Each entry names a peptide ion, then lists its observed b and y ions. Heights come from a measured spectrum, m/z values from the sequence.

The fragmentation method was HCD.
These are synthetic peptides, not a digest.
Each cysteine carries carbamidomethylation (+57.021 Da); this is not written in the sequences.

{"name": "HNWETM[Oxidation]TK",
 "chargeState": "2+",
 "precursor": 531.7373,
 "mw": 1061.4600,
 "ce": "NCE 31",
 "masses": [252.109, 147.113, 925.408, 811.365, 248.160, 496.244, 815.314, 625.286, 458.685, 463.208],
 "heights": [100, 77, 60, 57, 52, 21, 17, 12, 11, 10],
 "label": ["b2", "y1", "y7", "y6", "y2", "y4", "b6", "y5", "b7 2+", "y7 2+"]}

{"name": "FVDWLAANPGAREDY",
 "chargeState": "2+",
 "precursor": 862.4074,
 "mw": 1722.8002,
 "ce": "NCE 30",
 "masses": [807.363, 1063.480, 992.443, 362.171, 921.406, 1176.564, 1477.671, 548.250, 247.144, 661.334, 1362.644, 732.372, 582.252, 710.310, 803.409, 653.289, 917.452, 182.081, 714.357, 404.185, 297.108, 1298.664, 681.826, 1014.504, 588.786, 1427.707, 1542.734, 461.207],
 "heights": [100, 100, 59, 55, 46, 36, 19, 19, 17, 12, 9, 8, 6, 6, 6, 5, 3, 2, 2, 1, 1, 1, 1, 1, 1, 1, 1, 1],
 "label": ["y7", "y10", "y9", "b3", "y8", "y11", "y13", "b4", "b2", "b5", "y12", "b6", "y4", "y6", "b7", "y5", "b8", "y1", "b13 2+", "y7 2+", "y2", "b12", "y12 2+", "b9", "y11 2+", "b13", "b14", "y8 2+"]}

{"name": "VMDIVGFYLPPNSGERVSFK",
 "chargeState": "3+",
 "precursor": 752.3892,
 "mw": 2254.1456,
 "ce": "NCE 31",
 "masses": [609.317, 1217.627, 346.143, 849.436, 459.227, 665.859, 231.116, 898.970, 1120.575, 747.391, 1013.026, 147.113, 560.791, 820.925, 955.512, 558.296, 1023.522, 1330.711, 381.213, 1493.775, 822.447, 909.479, 294.181, 512.265, 615.317],
 "heights": [100, 55, 47, 24, 17, 14, 13, 12, 11, 10, 9, 7, 6, 5, 4, 4, 4, 3, 2, 2, 2, 2, 2, 2, 2],
 "label": ["y11 2+", "y11", "b3", "y15 2+", "b4", "y12 2+", "b2", "y16 2+", "y10", "y13 2+", "y18 2+", "y1", "y10 2+", "y14 2+", "y17 2+", "b5", "y9", "y12", "y3", "y13", "y7", "y8", "y2", "y9 2+", "b6"]}

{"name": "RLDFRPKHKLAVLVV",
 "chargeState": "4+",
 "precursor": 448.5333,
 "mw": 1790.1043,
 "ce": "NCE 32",
 "masses": [385.219, 525.660, 487.965, 118.086, 731.444, 681.909, 646.391, 787.986, 454.942, 558.682, 217.155, 589.849, 344.698, 431.263, 525.801, 457.272, 688.389, 270.192],
 "heights": [100, 92, 76, 57, 52, 33, 21, 20, 16, 13, 12, 7, 6, 6, 5, 4, 1, 1],
 "label": ["b3", "b13 3+", "b12 3+", "y1", "b12 2+", "b11 2+", "b10 2+", "b13 2+", "b11 3+", "b14 3+", "y2", "b9 2+", "b5 2+", "b10 3+", "b8 2+", "b7 2+", "b5", "b2"]}